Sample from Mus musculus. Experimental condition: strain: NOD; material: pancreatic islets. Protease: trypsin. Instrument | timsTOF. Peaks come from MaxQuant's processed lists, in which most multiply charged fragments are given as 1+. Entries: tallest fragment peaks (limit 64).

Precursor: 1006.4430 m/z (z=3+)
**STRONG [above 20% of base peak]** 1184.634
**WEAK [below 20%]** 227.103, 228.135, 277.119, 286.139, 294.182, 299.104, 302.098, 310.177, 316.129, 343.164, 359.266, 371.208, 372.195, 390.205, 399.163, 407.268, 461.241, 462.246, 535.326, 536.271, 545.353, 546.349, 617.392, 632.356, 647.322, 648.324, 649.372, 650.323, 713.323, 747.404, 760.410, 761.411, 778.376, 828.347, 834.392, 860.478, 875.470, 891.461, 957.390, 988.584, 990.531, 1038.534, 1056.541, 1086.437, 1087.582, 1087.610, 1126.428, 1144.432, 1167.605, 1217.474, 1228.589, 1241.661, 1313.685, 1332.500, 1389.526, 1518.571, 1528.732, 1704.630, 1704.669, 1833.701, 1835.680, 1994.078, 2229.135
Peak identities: 310.177 (y2 +YK) | 536.271 (y4 +PE) | 650.323 (y5 +N) | 778.376 (y6 +Q) | 891.461 (y7 +I) | 990.531 (y8 +V) | 1087.582 (y9 +P) | 1184.634 (y10 +P) | 1313.685 (y11 +E) | 713.323 (b5) | 828.347 (b6 +D) | 957.390 (b7 +E) | 1086.437 (b8 +E) | 1217.474 (b9 +M) | 1332.500 (b10 +D) | 1389.526 (b11 +G) | 1518.571 (b12 +E) | 1704.630 (b13 +W) | 1833.701 (b14 +E) | 1167.605 (y10-NH3) | 648.324 (y11-H2O^2+) | 834.392 (y14-H2O^2+) | 227.103 (internal-PE) | 294.182 (internal-PPV) | 302.098 (internal-DGE) | 316.129 (internal-EW) | 407.268 (internal-PPVI) | 535.326 (internal-PPVIQ) | 649.372 (internal-PPVIQN)
Possible identities: {"[Carbamidomethyl]-KPEDWDEEMDGEWEPPVIQNPEYK": "speculative", "KPED[Carbamidomethyl]WDEEMDGEWEPPVIQNPEYK": "speculative", "K[Carbamidomethyl]PEDWDEEMDGEWEPPVIQNPEYK": "speculative", "KPE[Carbamidomethyl]DWDEEMDGEWEPPVIQNPEYK": "speculative"}
The site of the modification is ambiguous.
Measured neutral mass: 3016.307 Da